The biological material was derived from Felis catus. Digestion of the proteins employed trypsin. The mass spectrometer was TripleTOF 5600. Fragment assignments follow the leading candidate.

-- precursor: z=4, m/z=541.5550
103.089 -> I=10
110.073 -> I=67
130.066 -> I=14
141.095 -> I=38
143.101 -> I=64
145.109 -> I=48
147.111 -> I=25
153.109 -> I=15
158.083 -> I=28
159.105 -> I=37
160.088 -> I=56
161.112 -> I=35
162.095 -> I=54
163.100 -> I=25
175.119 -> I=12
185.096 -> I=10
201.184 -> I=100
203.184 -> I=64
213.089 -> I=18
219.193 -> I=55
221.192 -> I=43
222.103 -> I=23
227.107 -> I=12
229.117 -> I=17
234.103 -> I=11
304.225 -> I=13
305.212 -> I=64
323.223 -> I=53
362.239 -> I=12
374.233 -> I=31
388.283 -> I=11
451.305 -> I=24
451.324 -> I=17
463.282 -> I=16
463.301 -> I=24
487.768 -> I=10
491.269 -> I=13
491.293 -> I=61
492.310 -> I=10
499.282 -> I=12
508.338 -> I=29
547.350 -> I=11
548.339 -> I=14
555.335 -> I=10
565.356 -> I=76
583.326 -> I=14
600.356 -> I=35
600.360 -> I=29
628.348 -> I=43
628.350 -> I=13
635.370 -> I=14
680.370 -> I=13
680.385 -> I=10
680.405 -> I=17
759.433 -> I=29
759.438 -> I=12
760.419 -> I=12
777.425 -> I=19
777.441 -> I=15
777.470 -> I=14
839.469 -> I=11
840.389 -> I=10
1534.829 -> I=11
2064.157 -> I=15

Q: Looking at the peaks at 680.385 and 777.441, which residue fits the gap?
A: That is a gap of 97.056, so it matches proline (P) (residue mass 97.053).

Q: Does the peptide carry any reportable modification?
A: Modified: yes (an iTRAQ 8-plex tag on the N-terminus, an iTRAQ 8-plex tag on K5 and an iTRAQ 8-plex tag on K10).

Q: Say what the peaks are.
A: Imm-H at 110.073, tag ion at 305.212, y1 at 451.324, a1 at 463.301, b1 at 491.293, y2-H2O at 547.350, y2-NH3 at 548.339, y2 at 565.356, a2 at 600.356, b2 at 628.350, y3 at 680.385, y4-H2O at 759.433, y4-NH3 at 760.419, y4 at 777.441

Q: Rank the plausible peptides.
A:
#1 (+304.21)-WHPDK(+304.21)NPDNK(+304.21), secure, 99%